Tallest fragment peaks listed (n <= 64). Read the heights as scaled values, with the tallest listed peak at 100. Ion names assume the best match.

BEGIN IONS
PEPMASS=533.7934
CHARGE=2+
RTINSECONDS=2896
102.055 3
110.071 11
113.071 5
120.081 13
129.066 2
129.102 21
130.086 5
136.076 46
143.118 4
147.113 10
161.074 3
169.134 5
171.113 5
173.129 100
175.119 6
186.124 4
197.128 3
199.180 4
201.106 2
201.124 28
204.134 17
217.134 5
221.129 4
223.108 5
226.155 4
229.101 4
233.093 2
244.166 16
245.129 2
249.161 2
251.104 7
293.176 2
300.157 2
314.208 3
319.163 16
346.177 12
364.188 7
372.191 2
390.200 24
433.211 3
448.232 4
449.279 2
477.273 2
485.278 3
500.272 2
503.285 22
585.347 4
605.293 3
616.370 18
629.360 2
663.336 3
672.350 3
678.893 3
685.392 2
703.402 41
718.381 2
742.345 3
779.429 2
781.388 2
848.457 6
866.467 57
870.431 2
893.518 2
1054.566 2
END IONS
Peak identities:
- 147.113: y1 +K
- 204.134: y2 +G
- 319.163: y3 +D
- 390.200: y4 +A
- 503.285: y5 +I
- 616.370: y6 +L
- 703.402: y7 +S
- 866.467: y8 +Y
- 201.124: b2 +SL
- 364.188: b3 +Y
- 129.102: y1-H2O
- 130.086: y1-NH3
- 186.124: y2-H2O
- 372.191: y4-H2O
- 485.278: y5-H2O
- 685.392: y7-H2O
- 848.457: y8-H2O
- 346.177: b3-H2O
- 433.211: b4-H2O
- 173.129: a2
- 223.108: YS-CO internal
- 233.093: YS-H2O internal
- 251.104: YS internal
- 300.157: IAD internal
- 314.208: SLI internal
- 477.273: LYSL internal
- 136.076: imm(Y)
Proposed peptide: SLYSLIADGK, tentative, 50%; or SLYSLLADGK, tentative, 50%

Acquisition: The proteins were cleaved with trypsin. MS instrument: Orbitrap Fusion Lumos.